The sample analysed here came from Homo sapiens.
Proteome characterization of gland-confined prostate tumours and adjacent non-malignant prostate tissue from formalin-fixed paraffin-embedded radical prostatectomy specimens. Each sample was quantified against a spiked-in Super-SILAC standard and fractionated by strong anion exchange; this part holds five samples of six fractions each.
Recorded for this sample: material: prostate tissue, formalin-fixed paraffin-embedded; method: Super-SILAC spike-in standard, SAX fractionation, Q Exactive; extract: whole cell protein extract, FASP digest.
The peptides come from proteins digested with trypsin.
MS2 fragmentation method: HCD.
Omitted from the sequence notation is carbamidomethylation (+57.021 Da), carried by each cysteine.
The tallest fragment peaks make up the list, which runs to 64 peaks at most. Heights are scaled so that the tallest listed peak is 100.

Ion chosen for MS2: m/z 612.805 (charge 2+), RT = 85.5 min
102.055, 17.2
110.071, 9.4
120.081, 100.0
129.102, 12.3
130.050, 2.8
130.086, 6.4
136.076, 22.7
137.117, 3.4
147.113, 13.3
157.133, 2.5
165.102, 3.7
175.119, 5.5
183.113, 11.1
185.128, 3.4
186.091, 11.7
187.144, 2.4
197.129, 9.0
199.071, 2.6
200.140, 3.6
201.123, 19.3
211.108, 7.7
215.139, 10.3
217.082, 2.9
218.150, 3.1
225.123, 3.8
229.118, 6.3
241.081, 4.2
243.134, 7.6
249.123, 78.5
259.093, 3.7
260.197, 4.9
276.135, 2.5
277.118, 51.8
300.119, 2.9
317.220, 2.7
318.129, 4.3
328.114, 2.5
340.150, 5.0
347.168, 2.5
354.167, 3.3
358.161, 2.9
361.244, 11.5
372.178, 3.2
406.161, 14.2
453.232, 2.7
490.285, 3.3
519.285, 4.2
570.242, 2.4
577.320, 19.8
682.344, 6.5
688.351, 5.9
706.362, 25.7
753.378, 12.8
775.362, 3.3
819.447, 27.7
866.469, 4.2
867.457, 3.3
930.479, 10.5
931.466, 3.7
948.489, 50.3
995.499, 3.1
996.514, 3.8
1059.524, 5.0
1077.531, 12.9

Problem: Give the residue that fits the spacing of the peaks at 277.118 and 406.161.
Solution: With a residue mass of 129.043, glutamate (E) matches the gap of 129.043.

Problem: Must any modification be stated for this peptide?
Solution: Yes. On the peptide: deamidation on Q2.

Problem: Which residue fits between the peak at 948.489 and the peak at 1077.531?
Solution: It works out to 129.042, which fits glutamine (Q) with deamidation (residue mass 129.043).

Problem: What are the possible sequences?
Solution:
  FQ[Deamidated]ELESETLK [firm]

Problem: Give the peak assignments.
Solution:
immonium E	102.06
immonium F	120.08
y1-H2O	129.10
y1-NH3	130.09
y1	147.11
internal TL-CO	187.14
internal TL-H2O	197.13
internal ES-H2O	199.07
internal TL	215.14
internal ES	217.08
internal EL-H2O	225.12
internal Q[Deamidated]E-H2O	241.08
internal EL	243.13
a2	249.12
internal Q[Deamidated]E	259.09
y2	260.20
b2	277.12
internal SET-H2O	300.12
internal SET	318.13
internal Q[Deamidated]EL-H2O	354.17
y3	361.24
internal Q[Deamidated]EL	372.18
b3	406.16
y4	490.29
y5	577.32
y6-H2O	688.35
y6	706.36
y7	819.45
y8-H2O	930.48
y8-NH3	931.47
y8	948.49
y9-H2O	1059.52
y9	1077.53

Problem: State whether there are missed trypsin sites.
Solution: The peptide contains none.

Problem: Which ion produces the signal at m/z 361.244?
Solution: The peak at m/z 361.244 is the ion y3, which here means the last 3 residues (TLK), charge 1+.